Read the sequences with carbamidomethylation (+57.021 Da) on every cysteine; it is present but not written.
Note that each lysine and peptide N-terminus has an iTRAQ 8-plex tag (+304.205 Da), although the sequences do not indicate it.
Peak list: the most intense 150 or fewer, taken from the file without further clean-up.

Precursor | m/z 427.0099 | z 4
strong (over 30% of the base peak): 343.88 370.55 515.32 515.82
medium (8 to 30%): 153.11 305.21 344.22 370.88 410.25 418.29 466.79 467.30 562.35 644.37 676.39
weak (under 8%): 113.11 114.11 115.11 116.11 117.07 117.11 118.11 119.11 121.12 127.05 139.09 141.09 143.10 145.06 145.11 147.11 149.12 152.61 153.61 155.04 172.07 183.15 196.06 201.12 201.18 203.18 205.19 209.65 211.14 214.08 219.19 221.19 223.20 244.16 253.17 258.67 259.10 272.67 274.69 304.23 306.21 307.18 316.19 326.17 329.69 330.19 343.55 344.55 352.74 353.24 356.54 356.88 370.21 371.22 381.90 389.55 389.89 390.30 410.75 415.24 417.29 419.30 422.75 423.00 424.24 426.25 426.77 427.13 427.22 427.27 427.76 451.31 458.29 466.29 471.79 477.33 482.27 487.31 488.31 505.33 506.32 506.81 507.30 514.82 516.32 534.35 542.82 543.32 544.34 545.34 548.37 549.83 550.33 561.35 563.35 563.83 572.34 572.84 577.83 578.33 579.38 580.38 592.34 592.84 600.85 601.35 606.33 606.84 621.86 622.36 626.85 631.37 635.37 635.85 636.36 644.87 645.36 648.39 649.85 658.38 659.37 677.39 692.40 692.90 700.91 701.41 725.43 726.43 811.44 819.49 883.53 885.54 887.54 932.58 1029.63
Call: LSGNPLDRPK
Confidence: 99%
Modifications: only the fixed ones
Theoretical neutral mass: 1704.0144 Da
Share of listed intensity explained: 73%
Bonds covered: 9 of 9
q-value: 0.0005
Fragment annotation: y1 (451.31) | y2 (548.37) | y2++ (274.69) | y3++ (352.74) | y4 (819.49) | y4++ (410.25) | y5 (932.58) | y5++ (466.79) | y6 (1029.63) | y6++ (515.32) | y6+++ (343.88) | y7++ (572.34) | y7+++ (381.90) | y8++ (600.85) | y9++ (644.37) | b1 (418.29) | b2 (505.33) | b3 (562.35) | b4 (676.39) | y6-H2O++ (506.32) | y6-NH3++ (506.81) | y7-NH3++ (563.83) | y8-NH3++ (592.34) | y9-H2O++ (635.37) | y9-NH3++ (635.85) | b2-H2O (487.31) | b3-H2O (544.34) | b4-H2O (658.38) | b4-NH3 (659.37) | a1 (390.30) | a2 (477.33) | a3 (534.35) | a4 (648.39) | p-NH3++++ (422.75) | SG-CO internal (117.07) | SG-H2O internal (127.05) | SG internal (145.06) | GN internal (172.07) | PL-CO internal (183.15) | PL internal (211.14) | SGN internal (259.10) | PLDR internal (482.27) | intact tag (305.21) | reporter ion (113.11) | reporter ion (114.11) | reporter ion (115.11) | reporter ion (116.11) | reporter ion (117.11) | reporter ion (118.11) | reporter ion (119.11) | reporter ion (121.12) | intact tag M+1 (306.21) | y6+++ M+1 (344.22) | y6+++ M+2 (344.55) | y3++ M+1 (353.24) | y4++ M+1 (410.75) | b1 M+1 (419.30) | p-NH3++++ M+1 (423.00) | y5++ M+1 (467.30) | y6++ M+1 (515.82) | y6++ M+2 (516.32) | b3-H2O M+1 (545.34) | b3 M+1 (563.35) | y7++ M+1 (572.84) | y8-NH3++ M+1 (592.84) | y8++ M+1 (601.35) | y9-NH3++ M+1 (636.36) | y9++ M+1 (644.87) | b4 M+1 (677.39)

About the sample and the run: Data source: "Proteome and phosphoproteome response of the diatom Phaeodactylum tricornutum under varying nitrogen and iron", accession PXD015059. The sample analysed here came from Phaeodactylum tricornutum. Conditions of this sample: material: cells. Protease used: trypsin. Source instrument: LTQ Orbitrap Velos.